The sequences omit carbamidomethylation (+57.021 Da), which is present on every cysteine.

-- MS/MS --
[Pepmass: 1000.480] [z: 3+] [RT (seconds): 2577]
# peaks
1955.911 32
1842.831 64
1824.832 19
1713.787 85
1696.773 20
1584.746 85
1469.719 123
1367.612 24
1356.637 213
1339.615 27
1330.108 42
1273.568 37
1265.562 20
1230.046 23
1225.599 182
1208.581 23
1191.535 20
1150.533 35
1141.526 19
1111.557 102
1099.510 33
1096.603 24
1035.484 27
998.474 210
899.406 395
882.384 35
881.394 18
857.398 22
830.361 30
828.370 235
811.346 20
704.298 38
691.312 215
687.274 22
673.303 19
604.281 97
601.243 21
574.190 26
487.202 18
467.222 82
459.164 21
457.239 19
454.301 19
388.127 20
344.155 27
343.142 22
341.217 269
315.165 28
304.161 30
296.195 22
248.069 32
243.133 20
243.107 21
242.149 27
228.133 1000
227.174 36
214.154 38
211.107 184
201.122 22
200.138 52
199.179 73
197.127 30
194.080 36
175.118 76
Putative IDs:
#1 VQIISCTGANLEEDIMNLVAHSHYER - very strong, 99%
Calculated monoisotopic mass: 2998.4277 Da
Matched intensity: 91%
Backbone bonds with an ion: 22 of 25
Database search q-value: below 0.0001
Protein match: Deoxyhypusine synthase (Fjoh_2810, A5FG35)
Protein positions: 64-89
Species: Flavobacterium johnsoniae
Neutral mass: 2998.418 Da
Ion assignments:
y1 175.118
internal II-CO 199.179
a2 200.138
internal IS 201.122
b2-NH3 211.107
internal QI-CO 214.154
internal II 227.174
b2 228.133
internal QI 242.149
internal GAN 243.107
internal LE 243.133
internal SC 248.069
y2 304.161
b3 341.217
internal TGAN 344.155
b4 454.301
y3 467.222
internal LEED 487.202
y4 604.281
y5-H2O 673.303
y5 691.312
y6-NH3 811.346
y6 828.370
y14++ 857.398
y7-H2O 881.394
y7-NH3 882.384
y7 899.406
y8 998.474
y17++ 1035.484
y19++ 1099.510
y9 1111.557
y20-NH3++ 1141.526
y10-NH3 1208.581
y10 1225.599
y21++ 1230.046
y22++ 1273.568
y23++ 1330.108
y11-NH3 1339.615
y11 1356.637
y12 1469.719
y13 1584.746
y14-NH3 1696.773
y14 1713.787
y15-H2O 1824.832
y15 1842.831
y16 1955.911

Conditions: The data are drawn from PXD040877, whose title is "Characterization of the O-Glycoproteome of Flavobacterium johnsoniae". In terms of species, the sample is from Flavobacterium johnsoniae UW101. Sample conditions: strain: UW101; material: soluble fraction; extract: SDS-PAGE gel bands, trypsin digest. Enzymatic digestion was performed using trypsin. Which instrument? Orbitrap Fusion Lumos.